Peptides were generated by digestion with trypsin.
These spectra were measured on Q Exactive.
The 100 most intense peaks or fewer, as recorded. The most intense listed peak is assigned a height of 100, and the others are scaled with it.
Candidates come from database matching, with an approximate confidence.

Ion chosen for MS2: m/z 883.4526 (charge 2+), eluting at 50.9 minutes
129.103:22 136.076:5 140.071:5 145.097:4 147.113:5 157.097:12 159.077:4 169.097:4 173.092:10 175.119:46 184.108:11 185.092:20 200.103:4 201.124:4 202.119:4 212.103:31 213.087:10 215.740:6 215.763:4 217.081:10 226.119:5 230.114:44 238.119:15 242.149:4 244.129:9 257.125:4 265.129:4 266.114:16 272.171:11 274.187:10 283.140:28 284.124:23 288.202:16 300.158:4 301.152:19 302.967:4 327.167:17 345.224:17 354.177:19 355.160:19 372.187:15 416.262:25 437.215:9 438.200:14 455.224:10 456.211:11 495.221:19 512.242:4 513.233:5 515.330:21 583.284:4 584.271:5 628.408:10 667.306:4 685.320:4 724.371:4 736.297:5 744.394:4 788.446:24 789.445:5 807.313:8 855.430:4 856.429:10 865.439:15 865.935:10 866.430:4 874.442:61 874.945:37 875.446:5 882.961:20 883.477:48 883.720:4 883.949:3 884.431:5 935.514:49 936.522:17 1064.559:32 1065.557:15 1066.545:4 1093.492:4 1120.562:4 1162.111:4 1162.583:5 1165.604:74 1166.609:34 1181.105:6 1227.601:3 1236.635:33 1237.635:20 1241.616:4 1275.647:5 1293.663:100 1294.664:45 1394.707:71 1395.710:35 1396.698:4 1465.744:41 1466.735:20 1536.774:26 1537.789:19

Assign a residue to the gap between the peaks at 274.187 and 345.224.
It works out to 71.037, which fits alanine (A) (residue mass 71.037).

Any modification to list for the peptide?
Yes, modified as follows: carbamidomethylation on C11.

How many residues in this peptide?
The peptide has 17 residues.

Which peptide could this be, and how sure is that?
- QTAATGATEFC(+57.02)IVAAVR [0.99]

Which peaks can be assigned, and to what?
145.097,int. TA-CO
159.077,int. TG
173.092,int. TA
175.119,y1
202.119,a2
212.103,b2-H2O
213.087,b2-NH3
226.119,int. TAA-H2O
230.114,b2
242.149,int. VAA
244.129,int. TAA
274.187,y2
283.140,b3-H2O
284.124,b3-NH3
301.152,b3
345.224,y3
354.177,b4-H2O
355.160,b4-NH3
372.187,b4
416.262,y4
455.224,b5-H2O
456.211,b5-NH3
512.242,b6-H2O
513.233,b6-NH3
515.330,y5
583.284,b7-H2O
584.271,b7-NH3
628.408,y6
685.320,b8-NH3
724.371,y14-H2O^2
788.446,y7
789.445,y7 iso1
874.442,parent-H2O^2
874.945,parent-H2O^2 iso1
875.446,parent-H2O^2 iso2
935.514,y8
936.522,y8 iso1
1064.559,y9
1065.557,y9 iso1
1165.604,y10
1166.609,y10 iso1
1236.635,y11
1237.635,y11 iso1
1275.647,y12-H2O
1293.663,y12
1294.664,y12 iso1
1394.707,y13
1395.710,y13 iso1
1465.744,y14
1466.735,y14 iso1
1536.774,y15
1537.789,y15 iso1

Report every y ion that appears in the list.
y1, y2, y3, y4, y5, y6, y7, y8, y9, y10, y11, y12, y13, y14 and y15.

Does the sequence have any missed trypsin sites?
Missed cleavages: none.